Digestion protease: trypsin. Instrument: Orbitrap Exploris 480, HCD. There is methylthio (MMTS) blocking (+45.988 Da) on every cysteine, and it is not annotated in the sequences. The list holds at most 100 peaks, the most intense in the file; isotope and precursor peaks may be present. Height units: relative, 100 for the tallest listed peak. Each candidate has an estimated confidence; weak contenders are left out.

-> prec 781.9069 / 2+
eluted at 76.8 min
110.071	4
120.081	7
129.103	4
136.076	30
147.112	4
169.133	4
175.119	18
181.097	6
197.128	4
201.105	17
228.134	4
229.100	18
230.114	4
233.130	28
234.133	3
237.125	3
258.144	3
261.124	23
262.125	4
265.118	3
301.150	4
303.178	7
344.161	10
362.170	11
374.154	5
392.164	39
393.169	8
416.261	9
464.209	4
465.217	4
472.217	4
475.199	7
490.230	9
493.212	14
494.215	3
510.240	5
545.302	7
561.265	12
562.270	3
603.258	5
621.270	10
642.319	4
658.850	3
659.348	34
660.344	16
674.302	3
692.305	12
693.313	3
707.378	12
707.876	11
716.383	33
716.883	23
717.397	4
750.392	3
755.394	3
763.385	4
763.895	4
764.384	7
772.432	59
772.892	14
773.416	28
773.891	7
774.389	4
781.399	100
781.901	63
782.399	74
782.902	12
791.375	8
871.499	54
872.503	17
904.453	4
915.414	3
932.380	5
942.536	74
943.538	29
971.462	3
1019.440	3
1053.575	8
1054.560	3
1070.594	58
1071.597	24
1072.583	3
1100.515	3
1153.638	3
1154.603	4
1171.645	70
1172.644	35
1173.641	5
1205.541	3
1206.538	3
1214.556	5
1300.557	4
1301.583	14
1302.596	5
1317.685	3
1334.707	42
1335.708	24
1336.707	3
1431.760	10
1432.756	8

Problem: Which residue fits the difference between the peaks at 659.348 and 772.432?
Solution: Gap: 113.084 | Match: leucine or isoleucine (L/I) | Residue mass: 113.084

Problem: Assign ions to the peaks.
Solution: [(175.119, "y(1)"), (303.178, "y(2)"), (416.261, "y(3)"), (545.302, "y(4)"), (659.348, "y(5)"), (772.432, "y(6)"), (871.499, "y(7)"), (942.536, "y(8)"), (1070.594, "y(9)"), (1171.645, "y(10)"), (1334.707, "y(11)"), (1431.760, "y(12)"), (716.383, "y(12)²⁺"), (229.100, "b(2)"), (392.164, "b(3)"), (493.212, "b(4)"), (621.270, "b(5)"), (692.305, "b(6)"), (791.375, "b(7)"), (904.453, "b(8)"), (642.319, "y(5)-NH3"), (1053.575, "y(9)-NH3"), (1153.638, "y(10)-H2O"), (1317.685, "y(11)-NH3"), (658.850, "y(11)-H2O²⁺"), (707.378, "y(12)-H2O²⁺"), (374.154, "b(3)-H2O"), (475.199, "b(4)-H2O"), (603.258, "b(5)-H2O"), (674.302, "b(6)-H2O"), (201.105, "a(2)"), (465.217, "a(4)"), (763.385, "a(7)"), (772.892, "prec-H2O²⁺"), (781.901, "prec²⁺"), (228.134, "internal IN"), (230.114, "internal TQ"), (233.130, "internal PY-CO"), (237.125, "internal YT-CO"), (261.124, "internal PY"), (265.118, "internal YT"), (301.150, "internal TQA"), (344.161, "internal PYT-H2O"), (362.170, "internal PYT"), (490.230, "internal PYTQ"), (561.265, "internal PYTQA"), (136.076, "immonium Y"), (234.133, "internal PY-CO+i"), (262.125, "internal PY+i"), (393.169, "b(3)+i"), (494.215, "b(4)+i"), (562.270, "internal PYTQA+i"), (693.313, "b(6)+i"), (707.876, "y(12)-H2O²⁺+i"), (716.883, "y(12)²⁺+i"), (782.399, "prec²⁺+i"), (782.902, "prec²⁺+2i"), (872.503, "y(7)+i"), (943.538, "y(8)+i"), (1071.597, "y(9)+i"), (1172.644, "y(10)+i"), (1173.641, "y(10)+2i"), (1335.708, "y(11)+i"), (1336.707, "y(11)+2i"), (1432.756, "y(12)+i")]

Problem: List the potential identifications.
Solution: MPYTQAVINEIQR
ID confidence: 99%

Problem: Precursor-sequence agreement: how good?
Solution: Compared with the calculated m/z (781.9034), the error amounts to +4.5 ppm.